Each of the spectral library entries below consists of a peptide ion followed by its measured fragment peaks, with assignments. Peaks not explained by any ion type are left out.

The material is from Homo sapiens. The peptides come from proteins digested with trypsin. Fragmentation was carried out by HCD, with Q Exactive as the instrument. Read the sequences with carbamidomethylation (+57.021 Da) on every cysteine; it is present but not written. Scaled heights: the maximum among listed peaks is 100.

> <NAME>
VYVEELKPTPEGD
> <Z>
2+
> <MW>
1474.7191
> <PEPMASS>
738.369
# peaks
[102.056, 9.8] "imm E"
[134.045, 9.1] "y1"
[136.076, 100.0] "imm Y"
[191.066, 6.6] "y2"
[199.109, 5.3] "int(PT)"
[201.123, 5.1] "int(VE-CO)"
[227.103, 16.3] "int(PE)"
[229.119, 16.9] "int(VE)"
[235.144, 81.5] "a2"
[242.186, 5.5] "int(LK)"
[259.091, 5.8] "int(EE)"
[263.140, 46.7] "b2"
[358.163, 6.8] "int(VEE)"
[372.176, 5.4] "y7^2"
[417.161, 31.0] "y4"
[615.262, 26.3] "y6"
[743.355, 8.2] "y7"
[856.434, 6.1] "y8"
ID confidence: 99%